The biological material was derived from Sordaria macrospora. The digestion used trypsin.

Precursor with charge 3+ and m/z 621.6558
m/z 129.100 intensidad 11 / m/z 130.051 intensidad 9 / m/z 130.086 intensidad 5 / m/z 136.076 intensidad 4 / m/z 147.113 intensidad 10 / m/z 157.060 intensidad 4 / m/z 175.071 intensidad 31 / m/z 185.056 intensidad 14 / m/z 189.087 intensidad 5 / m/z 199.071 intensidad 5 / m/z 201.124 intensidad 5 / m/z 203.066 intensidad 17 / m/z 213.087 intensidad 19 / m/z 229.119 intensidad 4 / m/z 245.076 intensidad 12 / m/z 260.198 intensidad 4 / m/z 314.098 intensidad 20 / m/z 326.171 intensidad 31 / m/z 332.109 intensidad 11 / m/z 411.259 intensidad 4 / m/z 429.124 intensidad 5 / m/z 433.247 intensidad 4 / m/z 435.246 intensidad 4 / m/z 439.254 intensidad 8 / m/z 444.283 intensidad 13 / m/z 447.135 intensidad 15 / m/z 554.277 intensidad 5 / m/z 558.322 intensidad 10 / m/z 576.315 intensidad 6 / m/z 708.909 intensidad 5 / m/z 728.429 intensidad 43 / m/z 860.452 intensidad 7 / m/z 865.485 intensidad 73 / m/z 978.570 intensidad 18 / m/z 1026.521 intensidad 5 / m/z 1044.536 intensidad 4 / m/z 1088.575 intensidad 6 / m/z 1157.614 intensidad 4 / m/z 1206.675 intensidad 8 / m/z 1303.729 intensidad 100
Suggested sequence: DSEDLPDLIHGLNPSLK 0.99
Modifications: none
Chemical formula: C81H131N21O29
Theoretical neutral mass: 1861.9422 Da
Precursor mass error: +1.8 ppm
Backbone bonds with an ion: 12 of 16
Protein: Alpha-galactosidase (SMACR_05810, A0A8S8ZLT1)
Residues: 135-151
Measured neutral mass: 1861.946 Da
Residues whose order the peaks leave open: D1-S2, D7-L8, G11-L12, P14-S15
Assigned peaks: 147.113: y1, 260.198: y2, 444.283: y4, 558.322: y5, 728.429: y7, 865.485: y8, 433.247: y8 2+, 978.570: y9, 1206.675: y11, 1303.729: y12, 708.909: y13 2+, 203.066: b2, 332.109: b3, 447.135: b4, 130.086: y1-NH3, 185.056: b2-H2O, 314.098: b3-H2O, 429.124: b4-H2O, 175.071: a2, 201.124: int SL, 213.087: int PD, 229.119: int DL, 245.076: int ED, 326.171: int DLP, 439.254: int LPDL, 576.315: int PDLIH